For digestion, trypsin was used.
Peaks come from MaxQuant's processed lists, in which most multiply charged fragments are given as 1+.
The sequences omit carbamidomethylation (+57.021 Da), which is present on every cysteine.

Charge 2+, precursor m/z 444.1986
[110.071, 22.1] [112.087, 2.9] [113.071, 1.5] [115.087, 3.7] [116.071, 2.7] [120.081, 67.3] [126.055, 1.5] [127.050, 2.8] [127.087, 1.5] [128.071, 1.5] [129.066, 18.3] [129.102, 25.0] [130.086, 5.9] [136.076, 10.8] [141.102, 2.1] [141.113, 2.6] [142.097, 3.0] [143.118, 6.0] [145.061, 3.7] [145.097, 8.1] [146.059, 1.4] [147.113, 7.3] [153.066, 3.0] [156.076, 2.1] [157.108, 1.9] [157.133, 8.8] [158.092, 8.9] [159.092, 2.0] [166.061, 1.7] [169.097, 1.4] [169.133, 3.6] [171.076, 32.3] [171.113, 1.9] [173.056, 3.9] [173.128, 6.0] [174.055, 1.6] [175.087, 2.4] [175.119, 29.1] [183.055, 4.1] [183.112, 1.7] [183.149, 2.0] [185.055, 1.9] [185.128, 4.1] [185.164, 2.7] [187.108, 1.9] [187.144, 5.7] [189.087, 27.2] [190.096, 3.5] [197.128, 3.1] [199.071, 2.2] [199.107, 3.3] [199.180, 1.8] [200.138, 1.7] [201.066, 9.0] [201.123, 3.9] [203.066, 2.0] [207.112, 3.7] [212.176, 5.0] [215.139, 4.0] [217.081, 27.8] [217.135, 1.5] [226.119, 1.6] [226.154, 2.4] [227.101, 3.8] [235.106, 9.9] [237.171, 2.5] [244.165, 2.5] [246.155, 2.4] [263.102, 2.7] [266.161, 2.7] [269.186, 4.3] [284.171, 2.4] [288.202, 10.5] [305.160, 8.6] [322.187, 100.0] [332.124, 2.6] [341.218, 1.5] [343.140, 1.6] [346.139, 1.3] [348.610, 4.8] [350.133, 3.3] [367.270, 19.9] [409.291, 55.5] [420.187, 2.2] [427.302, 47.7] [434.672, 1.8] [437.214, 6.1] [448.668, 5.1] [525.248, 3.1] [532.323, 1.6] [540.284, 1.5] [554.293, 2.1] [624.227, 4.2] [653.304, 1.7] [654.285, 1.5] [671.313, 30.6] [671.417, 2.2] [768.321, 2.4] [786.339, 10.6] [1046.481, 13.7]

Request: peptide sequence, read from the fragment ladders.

For precursor m/z 444.1986 and charge 2+: neutral mass 886.383 Da.

y fragments, read from the C-terminus, starting with one water and one proton (19.018):
y1 175.119: +156.101 = R
y2 322.187: +147.068 = F
y3 437.214: +115.027 = D
y5 671.313: +234.099 = a gap that may be A + Y, or F + S, or H + P (this step gives no order)
y6 786.339: +115.026 = D
Going from the last y ion to the whole peptide (MH+): 101.05 = T

Putting the steps together: TD<gap 234.099>DFR. This is not a full sequence.

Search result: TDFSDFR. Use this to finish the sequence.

234.099 = FS (calculated 234.100)
Calculated mass 886.382 Da; observed 886.383 Da.

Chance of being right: 98%
Ions assigned: 175.119: y1, 322.187: y2, 437.214: y3, 671.313: y5, 786.339: y6, 217.081: b2, 157.108: y1-H2O, 158.092: y1-NH3, 305.160: y2-NH3, 420.187: y3-NH3, 653.304: y5-H2O, 654.285: y5-NH3, 199.071: b2-H2O, 346.139: b3-H2O, 189.087: a2, 332.124: internal-DFS-H2O, 350.133: internal-DFS, 112.087: immonium R-NH3, 120.081: immonium F